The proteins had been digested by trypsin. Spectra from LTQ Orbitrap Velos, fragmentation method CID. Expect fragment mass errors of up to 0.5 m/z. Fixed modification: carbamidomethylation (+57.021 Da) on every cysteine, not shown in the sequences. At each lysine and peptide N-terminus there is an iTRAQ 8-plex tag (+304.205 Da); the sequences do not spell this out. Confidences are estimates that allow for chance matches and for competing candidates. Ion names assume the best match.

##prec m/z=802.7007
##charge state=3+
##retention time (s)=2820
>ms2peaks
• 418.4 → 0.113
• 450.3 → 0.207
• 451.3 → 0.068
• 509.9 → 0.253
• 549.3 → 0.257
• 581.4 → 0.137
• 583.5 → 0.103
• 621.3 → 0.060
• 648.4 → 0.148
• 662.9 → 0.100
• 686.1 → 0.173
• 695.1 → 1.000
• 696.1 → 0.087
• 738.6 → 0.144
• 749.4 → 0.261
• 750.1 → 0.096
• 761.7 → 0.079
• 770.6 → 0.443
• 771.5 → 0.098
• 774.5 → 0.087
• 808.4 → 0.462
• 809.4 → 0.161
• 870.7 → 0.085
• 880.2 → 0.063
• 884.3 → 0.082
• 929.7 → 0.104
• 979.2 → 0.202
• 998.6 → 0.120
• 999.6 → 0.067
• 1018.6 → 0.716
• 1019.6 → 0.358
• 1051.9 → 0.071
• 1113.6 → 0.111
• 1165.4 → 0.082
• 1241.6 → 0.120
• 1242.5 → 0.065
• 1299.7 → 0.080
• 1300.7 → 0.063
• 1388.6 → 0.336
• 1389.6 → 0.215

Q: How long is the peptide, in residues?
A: Number of residues: 16.

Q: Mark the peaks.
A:
y3 +CDR 450.3
y4 +V 549.3
y5 +V 648.4
y6 +C 808.4
y8 +PI 1018.6
y8++ 509.9
y9 +M[+15.9949] 1165.4
y9++ 583.5
b1 +L 418.4
b2 +Y 581.4
b5 +CEQ 998.6
b6 +D 1113.6
b7 +Q 1241.6
b7++ 621.3
b8 +M[+15.9949] 1388.6
b8++ 695.1
b11++ +PIC 880.2
b12++ +V 929.7
b13++ +V 979.2
b8-H2O++ 686.1
y3 isotope 451.3
y6 isotope 809.4
b5 isotope 999.6
y8 isotope 1019.6
b7 isotope 1242.5
b8 isotope 1389.6

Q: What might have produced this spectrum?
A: LYCEQDQM[+15.9949]PICVVCDR
Chance of being right: 0.99

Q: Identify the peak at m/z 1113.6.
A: m/z 1113.6: b6, the first 6 residues (LYCEQD), charge 1+.